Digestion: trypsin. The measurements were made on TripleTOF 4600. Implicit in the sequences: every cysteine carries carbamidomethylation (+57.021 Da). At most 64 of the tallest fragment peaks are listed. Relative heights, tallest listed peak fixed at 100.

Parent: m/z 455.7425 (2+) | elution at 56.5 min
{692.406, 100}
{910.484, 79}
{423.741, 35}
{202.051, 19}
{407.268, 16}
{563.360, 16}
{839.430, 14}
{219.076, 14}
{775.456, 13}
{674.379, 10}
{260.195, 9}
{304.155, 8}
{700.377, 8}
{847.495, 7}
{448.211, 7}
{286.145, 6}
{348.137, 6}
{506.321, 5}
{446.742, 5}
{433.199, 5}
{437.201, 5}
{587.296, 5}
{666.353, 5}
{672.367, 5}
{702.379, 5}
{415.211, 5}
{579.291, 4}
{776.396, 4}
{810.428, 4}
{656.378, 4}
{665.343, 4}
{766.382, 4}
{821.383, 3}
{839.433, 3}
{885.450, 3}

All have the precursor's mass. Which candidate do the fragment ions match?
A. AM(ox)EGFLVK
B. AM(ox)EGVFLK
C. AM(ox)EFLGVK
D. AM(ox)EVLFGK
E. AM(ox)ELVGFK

B. Totals of matched b and y ions: 4 for A, 6 for B, 4 for C, 4 for D and 4 for E.

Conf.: 99%
Fragment assignments:
* 219.08 = b2
* 260.20 = y2
* 407.27 = y3
* 423.74 = prec-CH4SO++
* 446.74 = prec-H2O++
* 563.36 = y5
* 674.38 = y6-H2O
* 692.41 = y6
* 839.43 = y7